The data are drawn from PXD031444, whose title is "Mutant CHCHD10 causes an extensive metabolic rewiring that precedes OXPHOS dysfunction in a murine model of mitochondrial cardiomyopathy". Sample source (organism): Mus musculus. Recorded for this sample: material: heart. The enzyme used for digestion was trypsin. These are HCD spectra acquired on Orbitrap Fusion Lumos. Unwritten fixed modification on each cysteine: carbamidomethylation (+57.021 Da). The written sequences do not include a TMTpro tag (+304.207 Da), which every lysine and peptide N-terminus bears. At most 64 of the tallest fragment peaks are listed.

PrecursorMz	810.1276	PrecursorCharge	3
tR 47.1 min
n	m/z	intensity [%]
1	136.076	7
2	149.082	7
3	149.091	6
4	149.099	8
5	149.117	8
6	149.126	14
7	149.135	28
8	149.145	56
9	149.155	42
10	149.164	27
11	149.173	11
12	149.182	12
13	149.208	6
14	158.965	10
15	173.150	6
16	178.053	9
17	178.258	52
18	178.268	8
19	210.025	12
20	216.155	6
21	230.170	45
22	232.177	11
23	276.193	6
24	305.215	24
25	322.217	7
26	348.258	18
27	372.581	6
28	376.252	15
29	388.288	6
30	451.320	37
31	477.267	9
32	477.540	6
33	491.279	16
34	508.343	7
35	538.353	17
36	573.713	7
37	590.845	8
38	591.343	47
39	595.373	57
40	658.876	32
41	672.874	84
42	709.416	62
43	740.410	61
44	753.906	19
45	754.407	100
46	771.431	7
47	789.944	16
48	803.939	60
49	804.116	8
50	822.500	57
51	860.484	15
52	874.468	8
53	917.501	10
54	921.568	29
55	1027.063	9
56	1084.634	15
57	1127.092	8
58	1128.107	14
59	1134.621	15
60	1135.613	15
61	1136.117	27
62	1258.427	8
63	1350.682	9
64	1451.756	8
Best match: ADKSGNYYVLNGSK
Confidence: confident
Mods: only the fixed ones
Calculated mass: 2427.3580 Da
Share of listed intensity explained: 50%
Bonds covered: 10 of 13
Protein: Short/branched chain specific acyl-CoA dehydrogenase, mitochondrial (Acadsb, Q9DBL1)
Location: 192-205
Organism: Mus musculus
Order taken from the database: K3-N6
Peak labels:
m/z 451.320: y1
m/z 538.353: y2
m/z 595.373: y3
m/z 709.416: y4
m/z 822.500: y5
m/z 921.568: y6
m/z 1084.634: y7
m/z 1027.063: y13(2+)
m/z 376.252: b1
m/z 491.279: b2
m/z 591.343: b6(2+)
m/z 672.874: b7(2+)
m/z 754.407: b8(2+)
m/z 803.939: b9(2+)
m/z 860.484: b10(2+)
m/z 917.501: b11(2+)
m/z 348.258: a1
m/z 804.116: prec-18(3+)
m/z 136.076: imm(Y)
m/z 305.215: intact tag